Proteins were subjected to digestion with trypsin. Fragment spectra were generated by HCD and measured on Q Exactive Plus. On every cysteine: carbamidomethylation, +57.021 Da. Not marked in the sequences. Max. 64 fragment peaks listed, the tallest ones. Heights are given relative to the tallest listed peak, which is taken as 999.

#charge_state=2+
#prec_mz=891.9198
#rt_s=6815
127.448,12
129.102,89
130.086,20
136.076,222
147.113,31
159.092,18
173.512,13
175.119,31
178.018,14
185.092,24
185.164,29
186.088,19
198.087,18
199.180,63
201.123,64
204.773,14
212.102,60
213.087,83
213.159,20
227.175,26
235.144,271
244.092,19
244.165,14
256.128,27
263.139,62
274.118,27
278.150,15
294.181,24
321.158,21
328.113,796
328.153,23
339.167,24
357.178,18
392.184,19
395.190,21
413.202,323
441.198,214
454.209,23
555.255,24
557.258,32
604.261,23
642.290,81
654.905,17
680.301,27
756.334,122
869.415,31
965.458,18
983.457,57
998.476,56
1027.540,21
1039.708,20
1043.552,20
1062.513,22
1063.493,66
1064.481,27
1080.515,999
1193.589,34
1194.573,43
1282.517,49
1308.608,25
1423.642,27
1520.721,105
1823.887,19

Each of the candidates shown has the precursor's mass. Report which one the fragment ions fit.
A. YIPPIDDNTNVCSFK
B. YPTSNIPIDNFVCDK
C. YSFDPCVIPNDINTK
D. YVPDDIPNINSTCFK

D
b and y ions matched: 2 for A, 1 for B, 1 for C and 14 for D.

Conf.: 0.99
Peak labels:
y1-H2O 129.102
y1-NH3 130.086
Imm-Y 136.076
y1 147.113
int PD-CO 185.092
int PN 212.102
int PD 213.087
a2 235.144
b2 263.139
y2 294.181
int PDD 328.113
int PDDI 441.198
y3 454.209
y4 555.255
y5 642.290
y6 756.334
y7 869.415
y8-H2O 965.458
y8 983.457
y9-H2O 1062.513
y9-NH3 1063.493
y9 1080.515
y10 1193.589
y11 1308.608
y12 1423.642
y13 1520.721